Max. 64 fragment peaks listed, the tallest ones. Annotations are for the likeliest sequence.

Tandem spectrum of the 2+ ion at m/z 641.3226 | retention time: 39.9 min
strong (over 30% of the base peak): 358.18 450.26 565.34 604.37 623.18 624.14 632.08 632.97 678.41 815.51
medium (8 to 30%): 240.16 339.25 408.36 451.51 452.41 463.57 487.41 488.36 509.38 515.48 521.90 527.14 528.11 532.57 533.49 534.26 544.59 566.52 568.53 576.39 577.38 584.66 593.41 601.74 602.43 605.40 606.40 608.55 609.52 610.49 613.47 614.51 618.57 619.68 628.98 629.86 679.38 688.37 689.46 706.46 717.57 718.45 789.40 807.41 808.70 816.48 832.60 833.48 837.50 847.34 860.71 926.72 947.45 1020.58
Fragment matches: 565.34 y4; 678.41 y5 +I; 815.51 y6 +H; 521.90 y8++ +VQ; 240.16 b2 +[Gln->pyro-Glu]-QQ; 339.25 b3 +V; 604.37 b5 +QH; 717.57 b6 +I; 832.60 b7 +D; 450.26 y3 or b4-NH3; 632.08 p-H2O++; 566.52 y4 13C; 605.40 b5 13C; 679.38 y5 13C; 816.48 y6 13C; 833.48 b7 13C
Putative IDs: {"[Gln->pyro-Glu]-QQVQHIDFQR": 0.95}
Chemical formula: C56H84N18O17; Monoisotopic mass: 1280.6262 Da; Cleavages seen: 6 of 9; Observed mass: 1280.631 Da; Residues whose order the peaks leave open: Q1-Q2, F8-R10

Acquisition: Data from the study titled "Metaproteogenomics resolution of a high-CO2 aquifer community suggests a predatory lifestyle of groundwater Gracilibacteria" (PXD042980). Sample details: organism: groundwater microbial community; material: filtered groundwater biomass; setting: high-CO2 cold-water geyser groundwater; extract: SDS protein extract, in-gel tryptic digest. Enzymatic digestion was performed using trypsin. Acquired on LTQ Orbitrap Elite with CID. The fragment scans are low resolution (about ±0.5 m/z).